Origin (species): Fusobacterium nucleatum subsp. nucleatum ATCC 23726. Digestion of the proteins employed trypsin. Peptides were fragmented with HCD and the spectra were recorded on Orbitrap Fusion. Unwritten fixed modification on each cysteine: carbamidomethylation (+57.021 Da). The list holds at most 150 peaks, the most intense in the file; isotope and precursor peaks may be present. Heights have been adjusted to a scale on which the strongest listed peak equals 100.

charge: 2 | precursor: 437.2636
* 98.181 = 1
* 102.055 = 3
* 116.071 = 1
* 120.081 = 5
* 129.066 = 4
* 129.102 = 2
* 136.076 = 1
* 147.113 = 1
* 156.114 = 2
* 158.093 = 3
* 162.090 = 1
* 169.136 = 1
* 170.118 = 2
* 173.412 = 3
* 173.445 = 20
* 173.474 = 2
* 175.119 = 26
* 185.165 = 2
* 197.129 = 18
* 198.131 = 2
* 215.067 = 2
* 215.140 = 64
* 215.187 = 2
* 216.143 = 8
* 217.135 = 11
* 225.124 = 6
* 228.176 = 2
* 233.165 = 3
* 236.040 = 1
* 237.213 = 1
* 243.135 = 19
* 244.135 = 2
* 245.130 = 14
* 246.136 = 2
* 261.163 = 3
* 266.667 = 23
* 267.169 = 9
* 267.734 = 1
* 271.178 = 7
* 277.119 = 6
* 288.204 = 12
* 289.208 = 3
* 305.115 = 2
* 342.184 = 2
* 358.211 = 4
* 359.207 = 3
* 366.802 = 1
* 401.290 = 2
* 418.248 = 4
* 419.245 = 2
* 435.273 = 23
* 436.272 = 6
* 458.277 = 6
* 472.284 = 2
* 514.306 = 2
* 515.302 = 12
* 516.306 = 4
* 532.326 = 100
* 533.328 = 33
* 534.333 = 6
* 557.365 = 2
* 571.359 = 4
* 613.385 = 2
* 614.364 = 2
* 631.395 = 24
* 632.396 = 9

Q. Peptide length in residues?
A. Peptide length = 7 residues.

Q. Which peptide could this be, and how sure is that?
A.
* EIVPFLR [very likely]

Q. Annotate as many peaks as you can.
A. a1 102.055, F immonium 120.081, y1-NH3 158.093, internal VP-CO 169.136, y1 175.119, internal VP 197.129, internal VP isotope 198.131, a2 215.140, a2 isotope 216.143, internal PF-CO 217.135, b2-H2O 225.124, internal FL-CO 233.165, b2 243.135, b2 isotope 244.135, internal PF 245.130, internal PF isotope 246.136, internal FL 261.163, y4++ 266.667, y4++ isotope 267.169, y2-NH3 271.178, y2 288.204, y2 isotope 289.208, internal PFL 358.211, y3-NH3 418.248, y3 435.273, y4-NH3 515.302, y4-NH3 isotope 516.306, y4 532.326, y4 isotope 533.328, y4 2nd isotope 534.333, y5-NH3 614.364, y5 631.395, y5 isotope 632.396

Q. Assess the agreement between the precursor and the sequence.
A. The error is +0.8 ppm, given a calculated m/z of 437.2633.

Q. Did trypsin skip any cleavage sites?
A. None.

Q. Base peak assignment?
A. m/z 532.326 is assigned as y4, that is, the last 4 residues (PFLR), charge 1+.